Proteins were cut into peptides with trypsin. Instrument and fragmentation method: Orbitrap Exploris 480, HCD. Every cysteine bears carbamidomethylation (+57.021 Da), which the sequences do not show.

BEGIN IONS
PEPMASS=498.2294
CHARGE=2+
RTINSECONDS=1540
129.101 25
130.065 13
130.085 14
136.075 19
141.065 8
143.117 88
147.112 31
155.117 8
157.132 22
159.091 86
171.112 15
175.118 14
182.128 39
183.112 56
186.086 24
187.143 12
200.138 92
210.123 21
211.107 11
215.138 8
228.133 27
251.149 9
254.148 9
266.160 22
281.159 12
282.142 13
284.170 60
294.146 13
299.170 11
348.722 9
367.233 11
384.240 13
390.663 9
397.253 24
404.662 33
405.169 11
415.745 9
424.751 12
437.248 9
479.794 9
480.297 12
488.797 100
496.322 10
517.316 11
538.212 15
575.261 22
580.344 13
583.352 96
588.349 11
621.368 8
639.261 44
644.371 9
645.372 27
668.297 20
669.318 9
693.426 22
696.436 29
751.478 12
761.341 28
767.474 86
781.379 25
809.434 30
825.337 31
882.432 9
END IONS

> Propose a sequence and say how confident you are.
GLWTDEM[Oxidation]K (prob. 0.99)

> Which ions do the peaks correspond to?
y1-H2O at 129.101 | y1-NH3 at 130.085 | a2 at 143.117 | y1 at 147.112 | imm. W at 159.091 | b2 at 171.112 | y2 at 294.146 | y6-NH3++ at 404.662 | y4 at 538.212 | y5-CH4SO at 575.261 | y5 at 639.261 | y6-CH4SO at 761.341 | y6 at 825.337